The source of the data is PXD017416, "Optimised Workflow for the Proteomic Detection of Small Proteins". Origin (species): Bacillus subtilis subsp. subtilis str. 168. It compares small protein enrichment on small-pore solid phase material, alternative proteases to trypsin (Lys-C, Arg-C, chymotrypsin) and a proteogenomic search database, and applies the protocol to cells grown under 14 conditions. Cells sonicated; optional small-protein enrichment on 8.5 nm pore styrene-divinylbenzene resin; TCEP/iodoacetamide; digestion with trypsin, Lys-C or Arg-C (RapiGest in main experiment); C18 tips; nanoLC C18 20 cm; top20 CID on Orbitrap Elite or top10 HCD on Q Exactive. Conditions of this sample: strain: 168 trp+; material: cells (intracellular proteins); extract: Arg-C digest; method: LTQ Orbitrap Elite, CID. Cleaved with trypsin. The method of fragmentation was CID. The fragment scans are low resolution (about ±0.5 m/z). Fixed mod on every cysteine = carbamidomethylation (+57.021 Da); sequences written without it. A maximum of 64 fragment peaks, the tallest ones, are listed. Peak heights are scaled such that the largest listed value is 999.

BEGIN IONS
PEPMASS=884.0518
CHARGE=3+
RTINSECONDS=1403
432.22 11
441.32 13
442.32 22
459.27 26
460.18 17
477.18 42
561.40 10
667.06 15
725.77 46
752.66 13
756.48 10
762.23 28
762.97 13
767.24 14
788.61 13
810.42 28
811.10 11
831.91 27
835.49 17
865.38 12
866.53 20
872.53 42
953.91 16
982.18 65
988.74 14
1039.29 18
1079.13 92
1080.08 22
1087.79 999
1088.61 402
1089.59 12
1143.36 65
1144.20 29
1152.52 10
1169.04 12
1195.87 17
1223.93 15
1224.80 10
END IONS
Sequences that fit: {"FGGSQPNGEDEAESQEEANIEEKR": "90%"}
Mods: none; Molecular formula: C107H164N32O47; Precursor error: -3.4 ppm; Backbone bonds with an ion: 2 of 23; Measured neutral mass: 2649.134 Da
Labelled peaks:
982.18	y17^2
1087.79	y19^2
477.18	b5
459.27	b5-18